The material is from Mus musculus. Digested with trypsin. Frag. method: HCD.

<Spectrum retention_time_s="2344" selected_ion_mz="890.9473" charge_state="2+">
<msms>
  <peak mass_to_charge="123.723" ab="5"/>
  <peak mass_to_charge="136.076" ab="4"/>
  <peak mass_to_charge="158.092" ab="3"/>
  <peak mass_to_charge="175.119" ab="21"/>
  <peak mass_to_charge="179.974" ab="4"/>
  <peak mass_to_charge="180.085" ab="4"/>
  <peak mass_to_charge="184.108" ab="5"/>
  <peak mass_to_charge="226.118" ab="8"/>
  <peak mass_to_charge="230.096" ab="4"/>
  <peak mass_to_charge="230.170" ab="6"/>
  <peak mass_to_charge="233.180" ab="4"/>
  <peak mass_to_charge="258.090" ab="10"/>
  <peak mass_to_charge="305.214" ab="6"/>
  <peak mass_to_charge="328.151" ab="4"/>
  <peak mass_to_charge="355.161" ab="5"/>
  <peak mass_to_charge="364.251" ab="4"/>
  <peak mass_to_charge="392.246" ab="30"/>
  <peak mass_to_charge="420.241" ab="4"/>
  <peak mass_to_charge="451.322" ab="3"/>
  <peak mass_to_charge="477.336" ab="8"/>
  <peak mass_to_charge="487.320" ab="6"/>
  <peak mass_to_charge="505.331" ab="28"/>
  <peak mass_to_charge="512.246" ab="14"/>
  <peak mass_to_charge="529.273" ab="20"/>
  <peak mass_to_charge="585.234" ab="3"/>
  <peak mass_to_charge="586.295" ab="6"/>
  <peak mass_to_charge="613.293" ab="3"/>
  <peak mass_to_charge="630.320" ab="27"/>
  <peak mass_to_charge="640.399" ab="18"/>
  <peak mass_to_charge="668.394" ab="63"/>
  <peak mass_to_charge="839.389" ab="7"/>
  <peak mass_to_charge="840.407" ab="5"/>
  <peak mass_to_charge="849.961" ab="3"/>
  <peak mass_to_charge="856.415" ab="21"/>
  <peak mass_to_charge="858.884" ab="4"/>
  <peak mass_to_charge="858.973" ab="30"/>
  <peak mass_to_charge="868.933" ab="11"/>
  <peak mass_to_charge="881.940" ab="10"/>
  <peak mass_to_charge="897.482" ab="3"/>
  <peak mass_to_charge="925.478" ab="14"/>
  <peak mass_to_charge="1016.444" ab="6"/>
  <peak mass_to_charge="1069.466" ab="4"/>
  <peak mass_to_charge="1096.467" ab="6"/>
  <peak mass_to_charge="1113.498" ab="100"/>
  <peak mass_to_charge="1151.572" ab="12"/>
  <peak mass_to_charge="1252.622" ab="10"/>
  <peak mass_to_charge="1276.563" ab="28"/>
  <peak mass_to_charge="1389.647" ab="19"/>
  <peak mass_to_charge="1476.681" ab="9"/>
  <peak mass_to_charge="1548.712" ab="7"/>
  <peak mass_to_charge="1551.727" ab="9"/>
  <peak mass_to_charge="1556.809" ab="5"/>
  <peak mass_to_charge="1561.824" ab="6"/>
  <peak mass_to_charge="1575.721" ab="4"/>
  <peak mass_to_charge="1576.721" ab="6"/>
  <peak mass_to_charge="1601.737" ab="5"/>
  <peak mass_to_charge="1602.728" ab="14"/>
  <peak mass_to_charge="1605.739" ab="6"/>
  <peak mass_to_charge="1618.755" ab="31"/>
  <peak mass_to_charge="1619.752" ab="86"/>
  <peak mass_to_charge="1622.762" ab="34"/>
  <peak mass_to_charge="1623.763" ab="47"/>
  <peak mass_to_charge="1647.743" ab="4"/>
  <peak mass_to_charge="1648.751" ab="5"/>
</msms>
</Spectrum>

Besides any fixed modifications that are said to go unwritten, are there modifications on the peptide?
Yes, report a TMTpro tag on the N-terminus and carbamidomethylation on C5.

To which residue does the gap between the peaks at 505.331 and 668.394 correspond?
Measured gap 163.063 versus residue mass 163.063: a match to tyrosine (Y).

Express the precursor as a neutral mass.
With 1.00728 as the proton mass, (m/z − 1.00728) × 2 = 1779.880 Da.

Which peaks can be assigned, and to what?
- 175.119: y1
- 529.273: y4
- 630.320: y5
- 856.415: y7
- 1016.444: y8
- 1113.498: y9
- 1276.563: y10
- 1389.647: y11
- 392.246: b1
- 505.331: b2
- 668.394: b3
- 925.478: b5
- 1151.572: b7
- 1252.622: b8
- 158.092: y1-17
- 512.246: y4-17
- 613.293: y5-17
- 839.389: y7-17
- 1096.467: y9-17
- 487.320: b2-18
- 364.251: a1
- 477.336: a2
- 640.399: a3
- 897.482: a5
- 881.940: prec-18^2+
- 226.118: PQ internal
- 230.096: PC(cam)-28 internal
- 258.090: PC(cam) internal
- 328.151: PET internal
- 355.161: PQE internal
- 585.234: PC(cam)PET internal
- 136.076: Y immonium
- 305.214: tag ion

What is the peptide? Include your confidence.
(tmtpro)-SLYPC(cam)PETPQER - confident, 99%